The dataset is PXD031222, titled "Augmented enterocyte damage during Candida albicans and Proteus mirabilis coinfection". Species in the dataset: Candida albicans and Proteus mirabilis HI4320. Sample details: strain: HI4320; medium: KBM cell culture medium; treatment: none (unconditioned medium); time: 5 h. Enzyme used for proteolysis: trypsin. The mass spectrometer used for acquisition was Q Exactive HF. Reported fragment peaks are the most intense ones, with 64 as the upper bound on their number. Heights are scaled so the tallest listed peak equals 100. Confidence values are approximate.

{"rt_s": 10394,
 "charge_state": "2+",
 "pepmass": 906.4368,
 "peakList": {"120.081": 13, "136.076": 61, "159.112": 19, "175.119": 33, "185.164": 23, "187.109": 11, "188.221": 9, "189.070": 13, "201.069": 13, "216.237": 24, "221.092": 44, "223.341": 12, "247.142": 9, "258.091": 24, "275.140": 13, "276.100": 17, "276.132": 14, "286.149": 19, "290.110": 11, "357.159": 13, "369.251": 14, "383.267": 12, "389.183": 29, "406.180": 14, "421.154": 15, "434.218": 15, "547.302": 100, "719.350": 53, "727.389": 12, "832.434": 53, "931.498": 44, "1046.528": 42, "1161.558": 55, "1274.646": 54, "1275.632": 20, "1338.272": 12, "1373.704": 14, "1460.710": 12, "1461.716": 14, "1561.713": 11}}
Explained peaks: 136.076 -> imm(Y) | 159.112 -> internal-SV-CO | 175.119 -> y1 | 187.109 -> internal-SV | 189.070 -> internal-GM | 221.092 -> b2 | 258.091 -> internal-GMS-H2O | 276.100 -> internal-GMS | 286.149 -> y2-NH3 | 421.154 -> b4-H2O | 434.218 -> y3 | 547.302 -> y4 | 719.350 -> y6 | 832.434 -> y7 | 931.498 -> y8 | 1046.528 -> y9 | 1161.558 -> y10 | 1274.646 -> y11 | 1373.704 -> y12
Top candidate: YGMSVLN[Deamidated]DVLGDLMQR
How sure: 99%
Competing matches: none
Calculated monoisotopic mass: 1810.8594 Da
Error: -0.2 ppm
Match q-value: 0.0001
From protein: Trigger factor (tig, B4EU52)
Location: 58-73
Taxon: Proteus mirabilis
Residues the ladder does not order: Y1-G2, M3-S4, G11-D12, M14-Q15